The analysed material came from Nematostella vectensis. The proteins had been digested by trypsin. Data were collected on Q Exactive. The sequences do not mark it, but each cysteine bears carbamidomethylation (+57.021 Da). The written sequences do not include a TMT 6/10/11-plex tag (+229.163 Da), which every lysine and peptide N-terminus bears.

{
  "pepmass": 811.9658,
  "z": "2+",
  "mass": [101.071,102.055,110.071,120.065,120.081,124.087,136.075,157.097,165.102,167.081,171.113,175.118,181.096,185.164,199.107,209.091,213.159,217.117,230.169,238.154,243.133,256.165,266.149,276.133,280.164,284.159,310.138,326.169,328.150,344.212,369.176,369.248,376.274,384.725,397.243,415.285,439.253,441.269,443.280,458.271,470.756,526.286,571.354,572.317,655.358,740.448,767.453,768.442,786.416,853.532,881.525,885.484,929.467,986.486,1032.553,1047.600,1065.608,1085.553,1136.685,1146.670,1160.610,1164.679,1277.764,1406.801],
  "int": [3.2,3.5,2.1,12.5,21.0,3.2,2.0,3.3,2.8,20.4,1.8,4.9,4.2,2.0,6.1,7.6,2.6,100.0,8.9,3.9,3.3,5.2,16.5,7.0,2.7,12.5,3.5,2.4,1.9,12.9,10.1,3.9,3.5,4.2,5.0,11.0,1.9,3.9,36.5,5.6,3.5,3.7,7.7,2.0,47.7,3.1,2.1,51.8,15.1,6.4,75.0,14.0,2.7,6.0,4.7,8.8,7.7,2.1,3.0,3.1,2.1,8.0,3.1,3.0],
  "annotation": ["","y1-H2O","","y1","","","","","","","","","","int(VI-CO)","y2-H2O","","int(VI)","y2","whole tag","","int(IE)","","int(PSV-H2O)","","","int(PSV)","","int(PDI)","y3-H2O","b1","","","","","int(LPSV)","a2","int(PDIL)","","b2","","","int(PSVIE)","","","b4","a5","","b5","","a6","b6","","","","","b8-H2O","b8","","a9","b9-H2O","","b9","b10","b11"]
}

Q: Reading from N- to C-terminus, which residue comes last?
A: Threonine (T)

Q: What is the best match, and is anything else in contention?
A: NVPDILPSVIEPT
Est. probability: 99%
Close rivals: none in contention

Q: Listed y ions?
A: y1 and y2.

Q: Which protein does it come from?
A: Uncharacterized protein (NEMVEDRAFT_v1g162091, A7RRZ1), residues 398 to 410.

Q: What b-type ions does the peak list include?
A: b1, b2, b4, b5, b6, b8, b9, b10 and b11.

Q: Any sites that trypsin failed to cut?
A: No.